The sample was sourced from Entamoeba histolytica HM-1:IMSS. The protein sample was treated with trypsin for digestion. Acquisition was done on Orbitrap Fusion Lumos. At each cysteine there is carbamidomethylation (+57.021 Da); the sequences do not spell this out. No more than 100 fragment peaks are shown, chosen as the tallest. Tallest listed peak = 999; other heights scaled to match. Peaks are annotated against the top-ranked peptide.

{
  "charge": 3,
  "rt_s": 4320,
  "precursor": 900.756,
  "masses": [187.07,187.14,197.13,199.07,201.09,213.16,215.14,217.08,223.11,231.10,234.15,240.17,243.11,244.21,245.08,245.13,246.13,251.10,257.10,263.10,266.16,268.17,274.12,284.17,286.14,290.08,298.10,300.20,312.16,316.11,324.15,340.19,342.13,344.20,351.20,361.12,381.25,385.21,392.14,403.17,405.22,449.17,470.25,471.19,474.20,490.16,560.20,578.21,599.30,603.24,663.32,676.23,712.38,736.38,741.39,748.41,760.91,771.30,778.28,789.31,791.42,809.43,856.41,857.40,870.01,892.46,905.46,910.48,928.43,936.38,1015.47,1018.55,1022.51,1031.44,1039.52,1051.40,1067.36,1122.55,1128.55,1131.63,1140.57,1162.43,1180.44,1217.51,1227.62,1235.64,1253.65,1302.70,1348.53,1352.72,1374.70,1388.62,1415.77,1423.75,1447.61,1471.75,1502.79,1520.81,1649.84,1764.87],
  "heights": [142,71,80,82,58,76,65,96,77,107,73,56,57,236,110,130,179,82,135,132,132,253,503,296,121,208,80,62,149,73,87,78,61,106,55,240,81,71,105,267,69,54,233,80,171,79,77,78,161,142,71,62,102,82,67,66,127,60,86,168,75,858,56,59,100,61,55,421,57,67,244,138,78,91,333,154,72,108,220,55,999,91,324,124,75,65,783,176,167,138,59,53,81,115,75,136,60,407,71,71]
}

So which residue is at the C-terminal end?
The residue is lysine (K).

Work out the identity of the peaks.
internal EG 187.07
internal IT-CO 187.14
internal IT-H2O 197.13
internal EA 201.09
internal VI 213.16
internal IT 215.14
internal TE 231.10
internal DE 245.08
a2 246.13
internal FD 263.10
y2-H2O 266.16
internal PAV 268.17
b2 274.12
y2 284.17
internal CE 290.08
internal EGE-H2O 298.10
internal EGE 316.11
internal WH 324.15
internal PIE 340.19
internal DEP 342.13
internal CEA 361.12
internal PAVI 381.25
internal EFD 392.14
b3 403.17
y6++ 405.22
internal GEFD 449.17
y3 470.25
b4 474.20
internal CEAE 490.16
y4 599.30
b5 603.24
internal PIEWH 663.32
y5 712.38
y13++ 760.91
b7-H2O 771.30
b7 789.31
y6-H2O 791.42
y6 809.43
y7-H2O 892.46
y7 910.48
b8 936.38
y8-NH3 1022.51
y8 1039.52
b9 1051.40
y9-H2O 1122.55
y9 1140.57
b10-H2O 1162.43
b10 1180.44
y10-H2O 1235.64
y10 1253.65
b12 1348.53
y11 1352.72
y12 1423.75
b13 1447.61
y13-H2O 1502.79
y13 1520.81
y14 1649.84
y15 1764.87

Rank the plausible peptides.
LCEAEGEFDEPAVITETPIEWHK, 99%
Probable co-eluting peptide: SEIPFVISSSYDTTVR/2 at m/z 900.95, with b2 217.08, y8 928.43, y9 1015.47, y10 1128.55, y11 1227.62, y12 1374.70, y13 1471.75